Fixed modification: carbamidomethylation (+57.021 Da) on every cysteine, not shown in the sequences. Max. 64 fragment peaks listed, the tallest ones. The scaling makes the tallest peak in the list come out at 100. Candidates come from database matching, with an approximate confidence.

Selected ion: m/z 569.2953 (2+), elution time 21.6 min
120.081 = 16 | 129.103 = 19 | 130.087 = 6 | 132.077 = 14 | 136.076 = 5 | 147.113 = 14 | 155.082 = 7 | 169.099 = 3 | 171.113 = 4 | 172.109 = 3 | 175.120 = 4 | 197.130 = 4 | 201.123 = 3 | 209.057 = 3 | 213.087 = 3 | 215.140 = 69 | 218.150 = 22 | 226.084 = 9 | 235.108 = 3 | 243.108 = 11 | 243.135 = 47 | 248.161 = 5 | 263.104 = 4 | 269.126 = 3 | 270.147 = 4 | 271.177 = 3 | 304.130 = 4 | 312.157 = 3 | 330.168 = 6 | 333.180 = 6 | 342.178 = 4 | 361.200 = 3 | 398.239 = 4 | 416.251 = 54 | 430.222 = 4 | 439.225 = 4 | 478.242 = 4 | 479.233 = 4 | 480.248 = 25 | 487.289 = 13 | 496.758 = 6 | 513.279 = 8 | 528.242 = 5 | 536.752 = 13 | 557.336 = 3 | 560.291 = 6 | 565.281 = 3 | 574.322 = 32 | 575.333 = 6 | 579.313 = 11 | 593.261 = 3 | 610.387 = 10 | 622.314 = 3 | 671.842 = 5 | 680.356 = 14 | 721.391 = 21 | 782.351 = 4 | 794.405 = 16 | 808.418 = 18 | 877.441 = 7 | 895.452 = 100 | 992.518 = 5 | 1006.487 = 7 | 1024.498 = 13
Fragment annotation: y1 147.113 | y2 218.150 | y5 487.289 | y6 574.322 | y7 721.391 | y7++ 361.200 | y8 808.418 | y9 895.452 | y10 1024.498 | b2 243.135 | b3 330.168 | y1-H2O 129.103 | y1-NH3 130.087 | y2-NH3 201.123 | y3-H2O 271.177 | y9-H2O 877.441 | y9-H2O++ 439.225 | y10-H2O 1006.487 | b3-H2O 312.157 | a2 215.140 | precursor-H2O++ 560.291 | internal PA 169.099 | internal SF 235.108 | internal TPA 270.147 | imm. F 120.081
Suggested sequence: LESSFSTPAAK
ID confidence: moderate, 80%
Also possible: LESSFSAPATK [very low, 10%]
Observed mass: 1136.576 Da

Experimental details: enzyme=trypsin. Mass spectrometer: LTQ Orbitrap Elite. Fragmentation method: HCD.